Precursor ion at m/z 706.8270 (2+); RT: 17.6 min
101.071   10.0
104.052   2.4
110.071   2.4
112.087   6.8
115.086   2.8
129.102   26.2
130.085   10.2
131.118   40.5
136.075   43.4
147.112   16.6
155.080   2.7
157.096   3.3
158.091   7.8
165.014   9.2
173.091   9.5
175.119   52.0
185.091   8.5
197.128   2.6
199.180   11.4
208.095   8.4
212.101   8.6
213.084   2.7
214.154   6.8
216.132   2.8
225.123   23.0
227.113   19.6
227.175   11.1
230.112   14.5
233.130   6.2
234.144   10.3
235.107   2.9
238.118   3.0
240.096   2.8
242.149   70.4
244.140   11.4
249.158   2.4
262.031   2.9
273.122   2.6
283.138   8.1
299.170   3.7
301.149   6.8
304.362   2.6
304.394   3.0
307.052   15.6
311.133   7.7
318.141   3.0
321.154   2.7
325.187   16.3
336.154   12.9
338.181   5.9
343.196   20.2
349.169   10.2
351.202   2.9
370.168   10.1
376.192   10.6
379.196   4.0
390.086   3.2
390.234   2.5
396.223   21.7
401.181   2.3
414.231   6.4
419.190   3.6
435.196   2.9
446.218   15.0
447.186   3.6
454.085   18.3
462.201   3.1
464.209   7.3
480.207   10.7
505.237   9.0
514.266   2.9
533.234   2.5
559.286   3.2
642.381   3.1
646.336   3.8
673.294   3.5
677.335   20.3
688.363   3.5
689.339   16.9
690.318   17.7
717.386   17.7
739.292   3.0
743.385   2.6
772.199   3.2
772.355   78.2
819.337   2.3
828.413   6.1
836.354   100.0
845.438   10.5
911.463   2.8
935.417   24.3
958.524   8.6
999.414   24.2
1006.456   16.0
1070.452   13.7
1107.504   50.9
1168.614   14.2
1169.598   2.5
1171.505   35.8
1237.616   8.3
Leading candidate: IQTAYPSM[+15.9949]EGSGR [very high, 99%]
Theoretical neutral mass: 1411.6402 Da
Precursor error: -0.5 ppm
Cleavages seen: 8 of 12
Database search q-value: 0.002
Precursor neutral mass: 1411.639 Da
Order taken from the database: I1-Q2, S7-M8, G10-G12
Marked peaks: 101.071 -> imm Q, 104.052 -> imm M, 112.087 -> imm R-NH3, 136.075 -> imm Y, 158.091 -> y1-NH3, 175.119 -> y1, 214.154 -> a2, 225.123 -> b2-NH3, 242.149 -> b2, 283.138 -> internal-QTA-H2O, 301.149 -> internal-QTA, 325.187 -> b3-H2O, 336.154 -> internal-TAY, 343.196 -> b3, 376.192 -> y4, 396.223 -> b4-H2O, 414.231 -> b4, 419.190 -> internal-AYPS, 464.209 -> internal-QTAY, 505.237 -> y5, 559.286 -> b5-H2O, 739.292 -> y7, 772.355 -> y8-CH4SO, 819.337 -> y8-NH3, 836.354 -> y8, 935.417 -> y9-CH4SO, 999.414 -> y9, 1006.456 -> y10-CH4SO, 1070.452 -> y10, 1107.504 -> y11-CH4SO, 1171.505 -> y11

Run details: organism=Prorocentrum donghaiense. The sample: material: cells (field phytoplankton); setting: coastal sea, dinoflagellate bloom area; extract: tryptic peptides, high-pH reversed-phase fraction. The protease here was trypsin. Fragmentation by HCD; spectra measured on Q Exactive HF.